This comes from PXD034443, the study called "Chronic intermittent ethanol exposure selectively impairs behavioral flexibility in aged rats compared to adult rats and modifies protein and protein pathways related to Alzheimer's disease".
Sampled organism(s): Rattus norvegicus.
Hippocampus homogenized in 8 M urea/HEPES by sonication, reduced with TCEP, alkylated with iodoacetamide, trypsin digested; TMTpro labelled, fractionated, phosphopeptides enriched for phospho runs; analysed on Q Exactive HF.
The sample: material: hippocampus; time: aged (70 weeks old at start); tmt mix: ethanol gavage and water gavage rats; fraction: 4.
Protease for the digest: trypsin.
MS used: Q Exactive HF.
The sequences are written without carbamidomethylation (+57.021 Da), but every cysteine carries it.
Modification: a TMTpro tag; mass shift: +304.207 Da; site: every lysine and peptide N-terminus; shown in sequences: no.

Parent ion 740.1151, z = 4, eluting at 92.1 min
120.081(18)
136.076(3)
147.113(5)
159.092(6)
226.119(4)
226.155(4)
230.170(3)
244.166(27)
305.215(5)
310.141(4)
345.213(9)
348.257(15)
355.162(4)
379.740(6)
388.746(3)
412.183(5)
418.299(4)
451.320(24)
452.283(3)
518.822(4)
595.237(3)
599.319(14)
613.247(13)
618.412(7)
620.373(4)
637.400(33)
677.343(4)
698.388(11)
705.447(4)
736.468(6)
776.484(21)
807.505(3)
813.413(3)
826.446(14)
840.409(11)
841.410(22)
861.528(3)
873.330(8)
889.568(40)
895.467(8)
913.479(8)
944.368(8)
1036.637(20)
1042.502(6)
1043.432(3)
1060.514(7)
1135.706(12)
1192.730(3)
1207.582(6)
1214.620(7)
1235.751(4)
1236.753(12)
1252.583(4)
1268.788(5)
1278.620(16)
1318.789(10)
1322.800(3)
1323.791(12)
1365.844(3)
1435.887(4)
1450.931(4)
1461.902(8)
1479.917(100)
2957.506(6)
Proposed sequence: FM[+15.9949]VQSM[+15.9949]FAPPDTSDMEAVWK
Estimated confidence: 0.99
Chemical formula: C120[13C]14H203N25[15N]4O39S3
Calculated monoisotopic mass: 2956.4306 Da
Mass error: +0.2 ppm
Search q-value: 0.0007
Source protein: Vesicle-associated membrane protein-associated protein B (Vapb, Q9Z269)
Location: 88-107
Ion assignments:
120.081(18) [Imm-F]
136.076(3) [?]
147.113(5) [?]
159.092(6) [Imm-W]
226.119(4) [?]
226.155(4) [?]
230.170(3) [?]
244.166(27) [?]
305.215(5) [whole tag]
310.141(4) [internal-PPD]
345.213(9) [?]
348.257(15) [?]
355.162(4) [?]
379.740(6) [?]
388.746(3) [?]
412.183(5) [?]
418.299(4) [?]
451.320(24) [y1]
452.283(3) [b1]
518.822(4) [?]
595.237(3) [?]
599.319(14) [b2]
613.247(13) [internal-PPDTSD]
618.412(7) [?]
620.373(4) [y2-NH3]
637.400(33) [y2]
677.343(4) [y9-NH3^2+]
698.388(11) [b3]
705.447(4) [?]
736.468(6) [y3]
776.484(21) [?]
807.505(3) [y4]
813.413(3) [?]
826.446(14) [b4]
840.409(11) [?]
841.410(22) [?]
861.528(3) [?]
873.330(8) [?]
889.568(40) [?]
895.467(8) [b5-H2O]
913.479(8) [b5]
944.368(8) [?]
1036.637(20) [?]
1042.502(6) [b6-H2O]
1043.432(3) [?]
1060.514(7) [b6]
1135.706(12) [?]
1192.730(3) [?]
1207.582(6) [b7]
1214.620(7) [b8-CH4SO]
1235.751(4) [?]
1236.753(12) [?]
1252.583(4) [?]
1268.788(5) [?]
1278.620(16) [b8]
1318.789(10) [?]
1322.800(3) [?]
1323.791(12) [?]
1365.844(3) [?]
1435.887(4) [?]
1450.931(4) [?]
1461.902(8) [?]
1479.917(100) [?]
2957.506(6) [?]